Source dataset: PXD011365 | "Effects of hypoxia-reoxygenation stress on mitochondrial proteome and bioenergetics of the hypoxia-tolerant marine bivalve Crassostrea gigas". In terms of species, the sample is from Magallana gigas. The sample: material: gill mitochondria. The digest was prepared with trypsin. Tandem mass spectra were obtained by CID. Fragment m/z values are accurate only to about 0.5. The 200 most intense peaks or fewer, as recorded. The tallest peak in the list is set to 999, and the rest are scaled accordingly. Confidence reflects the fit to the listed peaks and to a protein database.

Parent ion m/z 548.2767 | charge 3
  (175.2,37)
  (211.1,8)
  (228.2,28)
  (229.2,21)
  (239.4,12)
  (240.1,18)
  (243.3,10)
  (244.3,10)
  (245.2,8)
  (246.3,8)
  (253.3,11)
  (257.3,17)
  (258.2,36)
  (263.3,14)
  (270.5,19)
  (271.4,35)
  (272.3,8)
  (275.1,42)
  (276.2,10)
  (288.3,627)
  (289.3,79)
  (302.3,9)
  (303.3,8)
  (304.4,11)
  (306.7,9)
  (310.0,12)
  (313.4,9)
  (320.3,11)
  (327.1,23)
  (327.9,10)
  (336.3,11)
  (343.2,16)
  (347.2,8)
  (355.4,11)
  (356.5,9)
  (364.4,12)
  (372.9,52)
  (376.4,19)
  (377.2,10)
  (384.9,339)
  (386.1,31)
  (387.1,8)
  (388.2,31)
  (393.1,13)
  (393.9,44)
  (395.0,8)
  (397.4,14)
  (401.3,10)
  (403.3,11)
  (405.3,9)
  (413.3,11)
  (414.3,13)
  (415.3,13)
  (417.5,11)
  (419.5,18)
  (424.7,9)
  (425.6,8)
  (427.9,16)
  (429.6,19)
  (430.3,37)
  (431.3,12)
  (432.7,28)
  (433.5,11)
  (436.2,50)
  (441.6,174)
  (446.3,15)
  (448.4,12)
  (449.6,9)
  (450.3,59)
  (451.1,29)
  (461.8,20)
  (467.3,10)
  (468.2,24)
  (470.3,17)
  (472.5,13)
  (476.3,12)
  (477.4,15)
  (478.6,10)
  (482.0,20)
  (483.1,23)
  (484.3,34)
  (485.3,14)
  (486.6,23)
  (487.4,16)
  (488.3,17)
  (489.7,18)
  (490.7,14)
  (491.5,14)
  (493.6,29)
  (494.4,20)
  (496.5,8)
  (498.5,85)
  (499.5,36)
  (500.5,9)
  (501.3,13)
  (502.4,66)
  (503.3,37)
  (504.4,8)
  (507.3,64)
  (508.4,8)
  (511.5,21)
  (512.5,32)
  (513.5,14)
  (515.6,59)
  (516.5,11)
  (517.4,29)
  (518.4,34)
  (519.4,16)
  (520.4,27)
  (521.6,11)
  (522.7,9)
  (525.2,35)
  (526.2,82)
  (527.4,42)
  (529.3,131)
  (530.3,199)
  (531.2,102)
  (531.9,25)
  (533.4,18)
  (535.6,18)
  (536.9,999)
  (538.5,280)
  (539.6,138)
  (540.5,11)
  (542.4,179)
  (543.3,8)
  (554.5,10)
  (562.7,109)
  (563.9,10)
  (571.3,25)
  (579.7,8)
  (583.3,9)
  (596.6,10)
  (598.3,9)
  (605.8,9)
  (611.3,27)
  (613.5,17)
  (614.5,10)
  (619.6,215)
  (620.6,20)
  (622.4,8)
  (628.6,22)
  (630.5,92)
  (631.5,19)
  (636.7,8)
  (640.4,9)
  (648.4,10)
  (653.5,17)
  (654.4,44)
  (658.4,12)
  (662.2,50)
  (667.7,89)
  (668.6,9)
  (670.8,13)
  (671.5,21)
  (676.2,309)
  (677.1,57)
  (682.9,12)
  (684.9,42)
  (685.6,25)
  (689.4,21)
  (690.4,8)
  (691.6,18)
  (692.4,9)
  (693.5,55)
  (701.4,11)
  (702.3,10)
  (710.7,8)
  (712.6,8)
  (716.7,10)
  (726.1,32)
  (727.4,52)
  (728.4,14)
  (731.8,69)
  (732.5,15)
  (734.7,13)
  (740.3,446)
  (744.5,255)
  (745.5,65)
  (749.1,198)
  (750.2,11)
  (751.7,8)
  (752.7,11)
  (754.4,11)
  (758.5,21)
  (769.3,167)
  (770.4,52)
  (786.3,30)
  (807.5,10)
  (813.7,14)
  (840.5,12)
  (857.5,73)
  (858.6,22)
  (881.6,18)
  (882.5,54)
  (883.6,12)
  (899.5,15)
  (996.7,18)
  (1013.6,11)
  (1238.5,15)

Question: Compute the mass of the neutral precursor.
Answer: It is 1641.808 Da, since (m/z − 1.00728) × 3 gives that value.

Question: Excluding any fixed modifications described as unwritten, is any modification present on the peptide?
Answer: No modifications to list.

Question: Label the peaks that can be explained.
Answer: 275.1 [y(2)] | 388.2 [y(3)] | 502.4 [y(4)] | 630.5 [y(5)] | 744.5 [y(6)] | 372.9 [y(6)(2+)] | 857.5 [y(7)] | 693.5 [y(11)(2+)] | 671.5 [b(5)] | 786.3 [b(6)] | 393.9 [b(6)(2+)] | 450.3 [b(7)(2+)] | 507.3 [b(8)(2+)] | 571.3 [b(9)(2+)] | 484.3 [y(4)-H2O] | 525.2 [b(4)-H2O] | 526.2 [b(4)-NH3] | 769.3 [b(6)-NH3] | 384.9 [b(6)-H2O(2+)] | 498.5 [b(8)-H2O(2+)] | 619.6 [b(10)-H2O(2+)] | 441.6 [b(7)-H2O(2+) or b(7)-NH3(2+)] | 562.7 [b(9)-H2O(2+) or b(9)-NH3(2+)] | 676.2 [b(11)-H2O(2+) or b(11)-NH3(2+)] | 740.3 [b(12)-H2O(2+) or b(12)-NH3(2+)] | 749.1 [b(12)(2+) or y(12)-H2O(2+)] | 485.3 [y(4)-H2O 13C] | 631.5 [y(5) 13C] | 745.5 [y(6) 13C] | 770.4 [b(6)-NH3 13C] | 858.6 [y(7) 13C]

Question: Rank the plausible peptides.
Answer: QEREQDLNQNIQK
ID confidence: 0.99
Close rivals: nothing close

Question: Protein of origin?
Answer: Rootletin-like coiled-coil domain-containing protein (A0A8W8K042), residues 1894 to 1906 (other genes whose proteins hold it: 1).

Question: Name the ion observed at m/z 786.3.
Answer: The m/z 786.3 peak is b(6), meaning the first 6 residues (QEREQD), charge 1+.

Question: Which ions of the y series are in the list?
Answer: y2, y3, y4, y5, y6, y7 and y11.